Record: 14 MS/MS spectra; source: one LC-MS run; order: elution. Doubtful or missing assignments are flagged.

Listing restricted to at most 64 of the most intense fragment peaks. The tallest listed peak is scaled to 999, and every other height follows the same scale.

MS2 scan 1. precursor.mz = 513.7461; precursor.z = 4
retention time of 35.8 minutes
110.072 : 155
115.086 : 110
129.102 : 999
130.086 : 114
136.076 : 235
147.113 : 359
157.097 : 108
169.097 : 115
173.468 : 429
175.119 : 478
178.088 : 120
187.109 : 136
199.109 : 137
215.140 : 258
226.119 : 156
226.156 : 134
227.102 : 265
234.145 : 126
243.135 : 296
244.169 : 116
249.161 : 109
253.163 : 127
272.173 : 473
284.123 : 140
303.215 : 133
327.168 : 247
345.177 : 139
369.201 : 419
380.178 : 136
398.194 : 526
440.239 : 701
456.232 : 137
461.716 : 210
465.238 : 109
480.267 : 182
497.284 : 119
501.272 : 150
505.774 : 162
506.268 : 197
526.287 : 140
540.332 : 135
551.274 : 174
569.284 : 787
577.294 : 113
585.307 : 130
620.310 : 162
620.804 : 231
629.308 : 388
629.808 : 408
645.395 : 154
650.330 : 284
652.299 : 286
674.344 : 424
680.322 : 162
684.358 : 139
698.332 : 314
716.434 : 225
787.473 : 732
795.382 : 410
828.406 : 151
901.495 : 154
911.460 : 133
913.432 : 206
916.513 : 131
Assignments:
- a1, 129.102
- y5, 569.284
- y4, 440.239
- y7^2, 398.194
- y1, 175.119
- y3, 369.201
- y7, 795.382
- b11^2 M+1, 629.808
- b11^2, 629.308
- y6, 698.332
- b2-NH3, 227.102
- b3-H2O, 327.168
- b11-NH3^2, 620.804
- y5-H2O, 551.274
- b11-H2O^2, 620.310
- b9-H2O^2, 505.774
- y6-H2O, 680.322
- b2-H2O, 226.119
- Imm-H, 110.072
- b7, 828.406
- internal-PKEETV, 684.358
- b3, 345.177
- internal-TP, 199.109
- b8-H2O^2, 456.232
- internal-PK, 226.156
- b8-H2O, 911.460
- b8^2, 465.238
- b1, 157.097
Peptide call: (+27.99)-KSTPKEETVNDPEEAGHR (confidence 0.65) / KS(+27.99)TPKEETVNDPEEAGHR (confidence 0.15) / something unlisted (confidence 0.20)
Observed mass: 2050.955 Da

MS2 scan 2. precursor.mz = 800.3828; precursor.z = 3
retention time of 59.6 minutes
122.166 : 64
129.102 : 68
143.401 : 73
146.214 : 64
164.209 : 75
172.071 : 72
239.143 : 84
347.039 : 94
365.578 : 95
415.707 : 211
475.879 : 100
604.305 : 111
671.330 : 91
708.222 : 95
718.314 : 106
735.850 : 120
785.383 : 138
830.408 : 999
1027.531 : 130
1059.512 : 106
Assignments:
- y9, 830.408
- y9^2, 415.707
- b7, 785.383
- b9, 1027.531
- b14^2, 735.850
- y7, 604.305
- b13^2, 671.330
- a1, 129.102
Peptide call: (+27.99)-KKGQEADLEAGGEEVPEANGSAGK (confidence 0.35) / something unlisted (confidence 0.65)
Observed mass: 2398.127 Da

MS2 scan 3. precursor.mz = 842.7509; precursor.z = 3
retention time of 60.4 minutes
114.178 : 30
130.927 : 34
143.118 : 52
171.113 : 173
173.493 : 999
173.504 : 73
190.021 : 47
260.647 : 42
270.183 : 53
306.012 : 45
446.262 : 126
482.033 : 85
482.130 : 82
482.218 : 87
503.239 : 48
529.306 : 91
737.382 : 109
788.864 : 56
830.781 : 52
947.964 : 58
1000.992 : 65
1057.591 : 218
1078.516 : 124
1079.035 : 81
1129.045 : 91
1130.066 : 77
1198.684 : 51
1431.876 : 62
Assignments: none made
Peptide call: unidentified
Observed mass: 2525.231 Da

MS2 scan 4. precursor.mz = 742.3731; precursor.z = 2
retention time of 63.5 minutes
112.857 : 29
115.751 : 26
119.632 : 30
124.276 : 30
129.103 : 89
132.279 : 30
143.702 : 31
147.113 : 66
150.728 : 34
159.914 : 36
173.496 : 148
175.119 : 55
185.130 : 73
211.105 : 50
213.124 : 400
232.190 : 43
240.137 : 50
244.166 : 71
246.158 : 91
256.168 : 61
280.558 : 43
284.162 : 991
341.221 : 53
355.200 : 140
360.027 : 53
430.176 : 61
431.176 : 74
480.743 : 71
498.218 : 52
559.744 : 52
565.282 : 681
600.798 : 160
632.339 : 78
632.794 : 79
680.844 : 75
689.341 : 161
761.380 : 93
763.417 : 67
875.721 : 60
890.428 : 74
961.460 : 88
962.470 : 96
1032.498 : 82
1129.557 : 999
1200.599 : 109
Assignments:
- y10, 1129.557
- b3, 284.162
- y10^2, 565.282
- b2, 213.124
- y11^2, 600.798
- b4, 355.200
- y11, 1200.599
- y8 M+1, 962.470
- y6, 761.380
- y2, 246.158
- y8, 961.460
- y9, 1032.498
- y5, 632.339
- y7, 890.428
- a2, 185.130
- a3, 256.168
- y1, 175.119
- internal-PAAEE, 498.218
- internal-AAP, 240.137
Peptide call: (+27.99)-ALAAPAAEEKEEAR (confidence 0.85) / something unlisted (confidence 0.15)
Error: +0.1 ppm | Share of listed intensity explained: 74% | Backbone bonds with an ion: 10 of 13 | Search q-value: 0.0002 | Observed mass: 1482.732 Da | Stretches of unproven order: A1-L2, K10-E12

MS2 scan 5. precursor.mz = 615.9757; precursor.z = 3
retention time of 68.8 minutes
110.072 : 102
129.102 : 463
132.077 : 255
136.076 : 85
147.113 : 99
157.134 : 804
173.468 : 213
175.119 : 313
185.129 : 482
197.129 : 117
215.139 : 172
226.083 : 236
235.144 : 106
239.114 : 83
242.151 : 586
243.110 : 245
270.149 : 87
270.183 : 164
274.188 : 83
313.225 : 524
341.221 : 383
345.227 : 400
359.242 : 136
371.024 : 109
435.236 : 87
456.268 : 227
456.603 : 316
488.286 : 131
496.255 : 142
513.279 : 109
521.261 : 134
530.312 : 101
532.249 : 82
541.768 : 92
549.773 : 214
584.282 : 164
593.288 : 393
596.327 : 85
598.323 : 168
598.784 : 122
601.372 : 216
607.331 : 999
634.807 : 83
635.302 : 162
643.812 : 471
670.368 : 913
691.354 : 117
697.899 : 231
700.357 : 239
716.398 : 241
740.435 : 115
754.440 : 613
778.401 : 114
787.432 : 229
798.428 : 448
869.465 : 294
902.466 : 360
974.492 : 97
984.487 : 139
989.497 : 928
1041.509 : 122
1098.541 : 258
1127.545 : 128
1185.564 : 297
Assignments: none made
Peptide call: unassigned
Observed mass: 1844.905 Da

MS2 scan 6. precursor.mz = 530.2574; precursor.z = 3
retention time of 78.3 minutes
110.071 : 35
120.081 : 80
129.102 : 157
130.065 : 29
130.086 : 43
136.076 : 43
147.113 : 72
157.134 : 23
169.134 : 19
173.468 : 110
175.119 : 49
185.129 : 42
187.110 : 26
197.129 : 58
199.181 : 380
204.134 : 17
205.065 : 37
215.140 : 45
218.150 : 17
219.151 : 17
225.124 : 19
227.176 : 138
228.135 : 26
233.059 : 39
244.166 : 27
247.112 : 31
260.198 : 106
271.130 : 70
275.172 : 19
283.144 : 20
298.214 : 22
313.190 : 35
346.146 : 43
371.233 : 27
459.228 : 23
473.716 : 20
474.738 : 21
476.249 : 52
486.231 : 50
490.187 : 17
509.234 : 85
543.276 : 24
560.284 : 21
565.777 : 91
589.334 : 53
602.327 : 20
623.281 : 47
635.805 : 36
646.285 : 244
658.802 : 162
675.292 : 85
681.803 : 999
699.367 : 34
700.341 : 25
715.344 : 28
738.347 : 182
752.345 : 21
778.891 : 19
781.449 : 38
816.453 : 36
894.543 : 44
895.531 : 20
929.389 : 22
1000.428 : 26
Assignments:
- y12^2, 681.803
- a2, 199.181
- y11^2, 646.285
- y13^2, 738.347
- b2, 227.176
- y10^2, 565.777
- y9^2, 509.234
- y6, 675.292
- y1, 175.119
- internal-LAC(+58.01), 346.146
- internal-LA, 185.129
- internal-AC(+58.01), 233.059
- internal-AC(+58.01)-CO, 205.065
- y9-NH3, 1000.428
- internal-LA-CO, 157.134
- b4, 459.228
- y8-NH3, 929.389
- b3, 298.214
- internal-PGQ, 283.144
- y8^2, 473.716
Peptide call: LLAC(+58.01)IAS(+27.99)RPGQC(+58.01)GR (confidence 0.90)
Error: +0.4 ppm | Share of listed intensity explained: 58% | Backbone bonds with an ion: 8 of 13 | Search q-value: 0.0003 | Observed mass: 1587.750 Da | Stretches of unproven order: S7-R8, P9-G13

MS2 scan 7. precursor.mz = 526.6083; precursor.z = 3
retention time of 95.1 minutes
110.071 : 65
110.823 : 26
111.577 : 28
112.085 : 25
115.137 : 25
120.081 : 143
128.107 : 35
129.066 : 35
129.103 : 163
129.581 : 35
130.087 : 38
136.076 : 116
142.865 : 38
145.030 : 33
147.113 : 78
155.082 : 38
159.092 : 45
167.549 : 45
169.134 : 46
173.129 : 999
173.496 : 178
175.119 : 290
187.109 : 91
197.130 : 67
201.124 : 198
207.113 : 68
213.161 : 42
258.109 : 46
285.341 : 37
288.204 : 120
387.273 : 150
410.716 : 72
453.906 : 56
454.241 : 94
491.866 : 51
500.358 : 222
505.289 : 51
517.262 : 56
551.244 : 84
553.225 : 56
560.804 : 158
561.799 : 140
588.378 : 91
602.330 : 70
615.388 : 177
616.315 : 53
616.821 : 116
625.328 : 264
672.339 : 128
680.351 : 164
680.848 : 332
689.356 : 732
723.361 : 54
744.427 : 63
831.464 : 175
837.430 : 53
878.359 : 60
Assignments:
- a2, 173.129
- y12^2, 689.356
- y12-NH3^2, 680.848
- y1, 175.119
- y11^2, 625.328
- y4, 500.358
- b2, 201.124
- y5, 615.388
- y7, 831.464
- y12-H2O^2, 680.351
- y3, 387.273
- y2, 288.204
- y11-NH3^2, 616.821
- internal-VS, 187.109
- b5, 551.244
- internal-PV, 197.130
- y6, 744.427
- y11-H2O^2, 616.315
- y9-H2O^2, 505.289
- internal-PV-CO, 169.134
- internal-LV, 213.161
Peptide call: SIQEAPVSEDLVIR, carrying a sodium ion in place of a proton (+21.982 Da) at an undetermined site (confidence 0.90)
Observed mass: 1576.803 Da

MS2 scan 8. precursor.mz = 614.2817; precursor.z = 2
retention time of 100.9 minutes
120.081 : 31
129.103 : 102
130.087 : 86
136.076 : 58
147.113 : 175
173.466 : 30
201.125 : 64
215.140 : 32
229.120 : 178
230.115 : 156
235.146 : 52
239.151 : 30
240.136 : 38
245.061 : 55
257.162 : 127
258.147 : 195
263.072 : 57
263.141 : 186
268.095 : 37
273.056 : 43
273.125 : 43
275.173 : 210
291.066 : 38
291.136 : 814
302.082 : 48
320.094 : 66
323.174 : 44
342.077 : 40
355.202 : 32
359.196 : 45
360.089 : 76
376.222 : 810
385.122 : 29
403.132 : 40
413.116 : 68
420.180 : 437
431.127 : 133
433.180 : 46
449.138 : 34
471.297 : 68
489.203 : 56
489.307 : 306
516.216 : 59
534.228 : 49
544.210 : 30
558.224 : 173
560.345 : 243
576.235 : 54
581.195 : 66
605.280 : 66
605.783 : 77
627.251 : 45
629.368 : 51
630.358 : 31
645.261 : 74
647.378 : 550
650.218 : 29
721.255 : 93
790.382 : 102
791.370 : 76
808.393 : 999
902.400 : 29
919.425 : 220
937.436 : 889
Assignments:
- y7, 808.393
- y8, 937.436
- b2, 291.136
- y3, 376.222
- y6, 647.378
- b3, 420.180
- y4, 489.307
- y5, 560.345
- y8-H2O, 919.425
- y2, 275.173
- y2-NH3, 258.147
- a2, 263.141
- internal-VE, 229.120
- y1, 147.113
- internal-TQ, 230.115
- y2-H2O, 257.162
- y1-H2O, 129.103
- y7-H2O, 790.382
- b6-H2O, 721.255
- y1-NH3, 130.087
- p-H2O^2 M+1, 605.783
- y7-NH3, 791.370
- y4-H2O, 471.297
- internal-C(+58.01)SA, 320.094
- p-H2O^2, 605.280
- b4, 581.195
- internal-VE-CO, 201.125
- Imm-Y, 136.076
- internal-EC(+58.01)-CO, 263.072
- y6-H2O, 629.368
- internal-C(+58.01)SA-H2O, 302.082
- internal-C(+58.01)SAL, 433.180
- y3-NH3, 359.196
- b2-H2O, 273.125
- internal-EC(+58.01)-H2O, 273.056
- internal-EC(+58.01), 291.066
- internal-EC(+58.01)SA, 449.138
- internal-LT, 215.140
- b5-H2O, 650.218
Peptide call: (+27.99)-YVEC(+58.01)SALTQK (confidence 0.90)
Error: -0.0 ppm | Share of listed intensity explained: 86% | Backbone bonds with an ion: 8 of 9 | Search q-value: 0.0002 | Observed mass: 1226.549 Da | Stretches of unproven order: Y1-V2

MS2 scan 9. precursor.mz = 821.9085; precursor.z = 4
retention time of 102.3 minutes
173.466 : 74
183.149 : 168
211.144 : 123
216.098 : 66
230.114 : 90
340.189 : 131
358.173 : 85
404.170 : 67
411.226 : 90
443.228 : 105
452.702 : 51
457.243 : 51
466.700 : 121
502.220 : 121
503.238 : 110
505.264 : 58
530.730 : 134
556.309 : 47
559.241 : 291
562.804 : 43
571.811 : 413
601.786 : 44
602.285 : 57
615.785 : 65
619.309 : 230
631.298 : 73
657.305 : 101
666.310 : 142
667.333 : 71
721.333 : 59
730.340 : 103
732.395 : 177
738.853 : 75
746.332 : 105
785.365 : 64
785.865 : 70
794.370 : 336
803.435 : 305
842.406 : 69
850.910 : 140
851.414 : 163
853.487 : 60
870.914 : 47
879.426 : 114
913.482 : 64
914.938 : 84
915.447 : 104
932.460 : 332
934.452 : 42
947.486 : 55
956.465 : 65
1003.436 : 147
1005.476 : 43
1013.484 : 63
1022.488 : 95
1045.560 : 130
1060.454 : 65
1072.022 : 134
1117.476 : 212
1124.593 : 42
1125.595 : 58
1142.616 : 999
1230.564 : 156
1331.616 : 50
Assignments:
- y10, 1142.616
- y10^2, 571.811
- b15^2, 794.370
- y7, 803.435
- b11^2, 559.241
- y5, 619.309
- b11, 1117.476
- y6, 732.395
- internal-PL-CO, 183.149
- b16^2 M+1, 851.414
- b12, 1230.564
- b9, 1003.436
- b13^2, 666.310
- b16^2, 850.910
- b21^2, 1072.022
- b10^2, 530.730
- internal-PLE, 340.189
- y9, 1045.560
- internal-PL, 211.144
- b9^2, 502.220
- b8^2, 466.700
- b17^2, 879.426
- b4, 503.238
- b6, 746.332
- y8-NH3, 915.447
- b14^2, 730.340
- b13-H2O^2, 657.305
- b20^2, 1022.488
- internal-TQ, 230.114
- internal-PLEA, 411.226
- internal-TQQ, 358.173
- b18^2, 914.938
- b5, 631.298
- b15-NH3^2, 785.865
- b16-NH3^2, 842.406
- b3, 404.170
- internal-TN, 216.098
- b10, 1060.454
- b19-H2O^2, 956.465
- b12^2, 615.785
- b15-H2O^2, 785.365
- b20-H2O^2, 1013.484
- b14-H2O^2, 721.333
- y4, 505.264
- y10-NH3, 1125.595
- y5-NH3, 602.285
- b13, 1331.616
- b17-NH3^2, 870.914
- y10-H2O^2, 562.804
- y10-H2O, 1124.593
Peptide call: (+27.99)-HTHVQDGEAGGITQQIGATNVPLEAINEQTK (confidence 0.65) / HT(+27.99)HVQDGEAGGITQQIGATNVPLEAINEQTK (confidence 0.10) / something unlisted (confidence 0.25)
Observed mass: 3283.605 Da

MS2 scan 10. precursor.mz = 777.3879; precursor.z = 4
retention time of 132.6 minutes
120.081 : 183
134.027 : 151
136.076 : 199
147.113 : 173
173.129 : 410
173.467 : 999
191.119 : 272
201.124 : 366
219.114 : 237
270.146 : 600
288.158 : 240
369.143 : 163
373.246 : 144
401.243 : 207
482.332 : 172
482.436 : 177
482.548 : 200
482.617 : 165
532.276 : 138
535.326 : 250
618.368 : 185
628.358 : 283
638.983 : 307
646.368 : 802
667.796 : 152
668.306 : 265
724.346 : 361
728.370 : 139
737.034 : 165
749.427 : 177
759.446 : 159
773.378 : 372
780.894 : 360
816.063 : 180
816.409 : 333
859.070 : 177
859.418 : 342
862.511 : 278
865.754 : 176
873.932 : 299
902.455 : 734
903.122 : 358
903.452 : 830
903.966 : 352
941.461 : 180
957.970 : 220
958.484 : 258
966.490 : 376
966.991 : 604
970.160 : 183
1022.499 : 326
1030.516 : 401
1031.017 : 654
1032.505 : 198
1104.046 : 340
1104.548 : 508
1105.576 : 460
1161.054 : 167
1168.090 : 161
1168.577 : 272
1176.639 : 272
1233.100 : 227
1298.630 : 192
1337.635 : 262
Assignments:
- y16^2, 902.455
- y18^2 M+1, 1031.017
- y17^2 M+1, 966.991
- b3-H2O, 270.146
- y19^2 M+1, 1104.548
- a2, 173.129
- y18^2, 1030.516
- y17^2, 966.490
- b2, 201.124
- y13^2, 724.346
- y14^2, 780.894
- y19^2, 1104.046
- y15^2, 873.932
- b3, 288.158
- y17-NH3^2, 957.970
- b4, 401.243
- Imm-F, 120.081
- y20^2, 1168.090
- y12^2, 667.796
- a4, 373.246
Peptide call: ISSLLEEQFQQGK(+58.01)LLAC(+58.01)IASRPGQC(+58.01)GR (confidence 0.40) / something unlisted (confidence 0.60)
Observed mass: 3105.522 Da

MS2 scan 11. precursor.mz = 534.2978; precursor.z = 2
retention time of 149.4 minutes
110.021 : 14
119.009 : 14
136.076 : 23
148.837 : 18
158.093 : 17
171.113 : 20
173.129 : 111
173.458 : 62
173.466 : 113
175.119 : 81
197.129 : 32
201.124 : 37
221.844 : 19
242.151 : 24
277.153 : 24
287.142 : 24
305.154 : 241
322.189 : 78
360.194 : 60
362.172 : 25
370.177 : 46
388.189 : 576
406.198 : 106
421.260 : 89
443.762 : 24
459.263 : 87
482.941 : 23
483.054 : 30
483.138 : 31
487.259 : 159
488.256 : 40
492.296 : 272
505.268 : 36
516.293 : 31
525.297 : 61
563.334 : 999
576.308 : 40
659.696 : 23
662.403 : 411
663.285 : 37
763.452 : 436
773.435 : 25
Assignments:
- y5, 563.334
- b3-H2O, 388.189
- y7, 763.452
- y6, 662.403
- y4, 492.296
- b2, 305.154
- b4-H2O, 487.259
- internal-TV-CO, 173.129
- b3, 406.198
- y3, 421.260
- y1, 175.119
- y2, 322.189
- p-H2O^2, 525.297
- b5, 576.308
- internal-TV, 201.124
- b4, 505.268
- internal-VAA, 242.151
- a2, 277.153
- b2-H2O, 287.142
- Imm-Y, 136.076
- internal-VA, 171.113
- y1-NH3, 158.093
Peptide call: (+27.99)-YLTVAAVFR (confidence 0.85) / something unlisted (confidence 0.15)
Error: -0.1 ppm | Share of listed intensity explained: 84% | Backbone bonds with an ion: 7 of 8 | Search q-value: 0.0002 | Observed mass: 1066.581 Da | Stretches of unproven order: Y1-L2

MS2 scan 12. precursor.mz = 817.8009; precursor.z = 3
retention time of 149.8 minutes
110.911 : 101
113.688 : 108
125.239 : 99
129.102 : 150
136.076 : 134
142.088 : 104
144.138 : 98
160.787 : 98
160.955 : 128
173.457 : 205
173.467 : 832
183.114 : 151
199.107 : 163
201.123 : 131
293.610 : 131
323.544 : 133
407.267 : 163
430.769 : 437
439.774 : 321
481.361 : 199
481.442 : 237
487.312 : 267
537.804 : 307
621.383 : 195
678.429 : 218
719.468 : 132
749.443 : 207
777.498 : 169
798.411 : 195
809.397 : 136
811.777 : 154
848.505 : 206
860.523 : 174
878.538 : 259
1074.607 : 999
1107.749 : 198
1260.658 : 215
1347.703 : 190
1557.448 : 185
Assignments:
- y9, 1074.607
- b8-H2O^2, 430.769
- b8^2, 439.774
- y9^2, 537.804
- b9-H2O^2, 487.312
- b8, 878.538
- b6, 678.429
- y11, 1260.658
- y6, 749.443
- y7, 848.505
- y5, 621.383
- y12, 1347.703
- b8-H2O, 860.523
- b7, 777.498
- internal-PPLV, 407.267
- internal-VT-H2O, 183.114
- Imm-Y, 136.076
- internal-VT, 201.123
- b2-NH3^2, 142.088
Peptide call: K(+58.01)LAPPLVTLLSGEPEVQYVALR (confidence 0.25) / something unlisted (confidence 0.75)
Observed mass: 2450.381 Da

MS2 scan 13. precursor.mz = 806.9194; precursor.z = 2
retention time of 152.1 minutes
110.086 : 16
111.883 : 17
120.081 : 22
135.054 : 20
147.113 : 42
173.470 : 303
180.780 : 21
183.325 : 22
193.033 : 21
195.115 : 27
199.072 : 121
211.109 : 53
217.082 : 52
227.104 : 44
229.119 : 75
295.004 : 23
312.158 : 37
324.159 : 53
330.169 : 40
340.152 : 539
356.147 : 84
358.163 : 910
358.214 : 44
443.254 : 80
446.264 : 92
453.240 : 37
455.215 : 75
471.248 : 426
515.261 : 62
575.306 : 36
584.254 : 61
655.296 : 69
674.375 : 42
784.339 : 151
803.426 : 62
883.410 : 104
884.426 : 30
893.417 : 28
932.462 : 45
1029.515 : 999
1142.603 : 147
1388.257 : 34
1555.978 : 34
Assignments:
- y9, 1029.515
- b3, 358.163
- b3-H2O, 340.152
- b4, 471.248
- y10, 1142.603
- internal-SE-H2O, 199.072
- y4, 446.264
- internal-PEE, 356.147
- a4, 443.254
- b2, 229.119
- internal-PEEV, 455.215
- internal-PEEVEA, 655.296
- y7, 803.426
- y9^2, 515.261
- b2-H2O, 211.109
- internal-SE, 217.082
- y8, 932.462
- internal-PE, 227.104
- y1, 147.113
- y6, 674.375
- a3, 330.169
- b4-H2O, 453.240
- y5, 575.306
Peptide call: (+27.99)-LSELLPEEVEAEVK (confidence 0.85) / something unlisted (confidence 0.15)
Error: -0.1 ppm | Share of listed intensity explained: 79% | Backbone bonds with an ion: 10 of 13 | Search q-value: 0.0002 | Observed mass: 1611.824 Da | Stretches of unproven order: L1-S2, A11-V13

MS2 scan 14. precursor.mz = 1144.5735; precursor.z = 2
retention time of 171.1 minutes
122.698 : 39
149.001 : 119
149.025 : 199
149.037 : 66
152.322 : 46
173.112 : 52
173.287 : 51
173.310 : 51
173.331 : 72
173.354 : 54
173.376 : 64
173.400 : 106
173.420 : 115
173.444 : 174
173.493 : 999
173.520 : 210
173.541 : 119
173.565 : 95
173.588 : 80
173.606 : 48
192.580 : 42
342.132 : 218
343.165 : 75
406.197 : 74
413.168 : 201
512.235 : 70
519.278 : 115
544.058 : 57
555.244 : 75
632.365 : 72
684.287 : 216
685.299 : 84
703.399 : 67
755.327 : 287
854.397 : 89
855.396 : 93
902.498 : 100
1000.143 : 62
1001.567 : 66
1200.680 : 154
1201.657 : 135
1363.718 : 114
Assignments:
- b7, 755.327
- internal-PDE, 342.132
- b6, 684.287
- internal-PDEA, 413.168
- y13, 1200.680
- y5, 519.278
- y14, 1363.718
- y9, 902.498
- b8 M+1, 855.396
- b8, 854.397
- b5, 555.244
- b3, 343.165
- y4, 406.197
- y6, 632.365
- internal-PDEAV, 512.235
- y7, 703.399
- y10, 1001.567
Peptide call: (+27.99)-SINPDEAVAYGAAVQAAILSGDK (confidence 0.85) / something unlisted (confidence 0.15)
Error: -0.3 ppm | Share of listed intensity explained: 40% | Backbone bonds with an ion: 13 of 22 | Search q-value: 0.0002 | Observed mass: 2287.132 Da | Stretches of unproven order: S1-N3, P4-D5, G11-A13, Q15-A16, S20-K23

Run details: This one is from Homo sapiens. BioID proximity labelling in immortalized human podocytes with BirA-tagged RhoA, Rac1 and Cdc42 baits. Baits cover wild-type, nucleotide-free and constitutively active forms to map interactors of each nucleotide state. Experimental condition: material: immortalized podocytes, streptavidin pulldown; treatment: BioID bait Cdc42; genotype: wild type. Digestion was done with trypsin. The instrument in this experiment was Orbitrap Fusion.